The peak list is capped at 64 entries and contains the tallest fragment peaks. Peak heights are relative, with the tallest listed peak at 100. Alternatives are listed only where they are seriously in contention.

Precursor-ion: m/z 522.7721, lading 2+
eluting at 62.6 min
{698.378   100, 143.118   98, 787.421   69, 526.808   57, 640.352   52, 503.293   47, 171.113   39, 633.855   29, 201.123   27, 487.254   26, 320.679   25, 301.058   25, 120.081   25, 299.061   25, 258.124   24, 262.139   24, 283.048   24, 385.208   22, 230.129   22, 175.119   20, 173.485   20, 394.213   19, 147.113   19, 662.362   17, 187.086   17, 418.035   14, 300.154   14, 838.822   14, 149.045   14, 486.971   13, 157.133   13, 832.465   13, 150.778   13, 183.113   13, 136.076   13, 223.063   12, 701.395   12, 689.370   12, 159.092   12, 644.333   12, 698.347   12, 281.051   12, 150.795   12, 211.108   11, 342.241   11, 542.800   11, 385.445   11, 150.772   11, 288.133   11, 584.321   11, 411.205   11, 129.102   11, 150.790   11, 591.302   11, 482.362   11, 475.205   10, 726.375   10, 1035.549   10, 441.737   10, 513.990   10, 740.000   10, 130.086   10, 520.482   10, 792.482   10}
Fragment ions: y6 = 787.421 | y5 = 640.352 | y4 = 503.293 | y7^2 = 487.254 | y5^2 = 320.679 | imm(F) = 120.081 | b2 = 258.124 | y6-18^2 = 385.208 | a2 = 230.129 | y1 = 175.119 | y6^2 = 394.213 | imm(W) = 159.092
Match: AWFHSLQR, confident
PTMs: none
Formula: C49H69N15O11
Error: -0.4 ppm
Explained intensity: 27%
Bonds covered: 5 of 7
Stretches of unproven order: S5-Q7

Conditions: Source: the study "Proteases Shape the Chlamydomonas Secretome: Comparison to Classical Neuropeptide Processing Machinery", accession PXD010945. This sample is of Chlamydomonas reinhardtii origin. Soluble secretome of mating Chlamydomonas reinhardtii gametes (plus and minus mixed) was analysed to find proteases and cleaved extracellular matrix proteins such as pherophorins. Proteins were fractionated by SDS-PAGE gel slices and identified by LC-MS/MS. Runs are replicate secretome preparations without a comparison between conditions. Soluble mating secretome separated by SDS-PAGE, gel slices in-gel digested with trypsin; nanoUPLC C18 reversed-phase, 3-35% acetonitrile gradient, Orbitrap Fusion DDA; Mascot search. The sample: material: soluble secretome of mating gametes; extract: SDS-PAGE gel slice, tryptic digest. The enzyme used for digestion was trypsin. Acquisition instrument: Orbitrap Fusion.